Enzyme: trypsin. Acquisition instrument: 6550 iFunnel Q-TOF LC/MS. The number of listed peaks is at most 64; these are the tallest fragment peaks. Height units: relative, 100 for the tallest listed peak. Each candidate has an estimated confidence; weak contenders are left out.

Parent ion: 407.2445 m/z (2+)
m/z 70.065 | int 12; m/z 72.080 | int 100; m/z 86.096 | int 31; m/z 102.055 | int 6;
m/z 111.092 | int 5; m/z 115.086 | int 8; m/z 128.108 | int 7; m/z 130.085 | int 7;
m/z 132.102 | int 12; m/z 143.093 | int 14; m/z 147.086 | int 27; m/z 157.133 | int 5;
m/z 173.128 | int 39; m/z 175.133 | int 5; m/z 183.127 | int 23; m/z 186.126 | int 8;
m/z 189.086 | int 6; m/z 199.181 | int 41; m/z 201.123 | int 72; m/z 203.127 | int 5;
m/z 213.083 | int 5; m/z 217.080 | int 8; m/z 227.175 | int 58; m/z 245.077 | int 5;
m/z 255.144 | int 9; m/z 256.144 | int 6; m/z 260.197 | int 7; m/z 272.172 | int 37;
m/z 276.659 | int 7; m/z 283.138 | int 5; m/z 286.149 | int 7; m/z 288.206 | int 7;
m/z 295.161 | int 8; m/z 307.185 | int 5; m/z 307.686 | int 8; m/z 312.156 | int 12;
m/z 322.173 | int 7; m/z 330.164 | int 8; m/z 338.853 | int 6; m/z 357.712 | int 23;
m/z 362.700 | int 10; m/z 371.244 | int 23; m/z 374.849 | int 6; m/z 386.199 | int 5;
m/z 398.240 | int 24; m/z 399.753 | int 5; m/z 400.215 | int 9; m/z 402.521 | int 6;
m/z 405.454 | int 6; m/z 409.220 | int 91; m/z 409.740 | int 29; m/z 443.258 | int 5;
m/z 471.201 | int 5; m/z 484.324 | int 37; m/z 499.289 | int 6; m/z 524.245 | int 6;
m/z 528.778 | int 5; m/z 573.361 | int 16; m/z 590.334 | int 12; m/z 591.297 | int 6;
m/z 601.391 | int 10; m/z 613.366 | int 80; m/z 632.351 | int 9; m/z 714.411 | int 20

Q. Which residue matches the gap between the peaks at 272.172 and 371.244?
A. Observed difference: 99.072. Matching residue: valine (V). Residue mass: 99.068.

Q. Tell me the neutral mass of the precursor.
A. Take the m/z, subtract 1.00728, multiply what remains by 2, and you get 812.474 Da.

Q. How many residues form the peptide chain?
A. 7 residues.

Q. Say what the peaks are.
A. y2 272.172; y3 371.244; y4 484.324; y5 613.366; y5^2 307.185; y6 714.411; y6^2 357.712; b2 201.123; b3 330.164; b4 443.258; y2-NH3 255.144; b3-H2O 312.156; a2 173.128; p-H2O^2 398.240; immonium P 70.065; immonium V 72.080; immonium L/I 86.096; immonium E 102.055

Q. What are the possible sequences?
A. VTELVPR
Confidence: very high, 99%

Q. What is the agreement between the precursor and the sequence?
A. That is an error of -1.4 ppm, since the calculated m/z is 407.2451.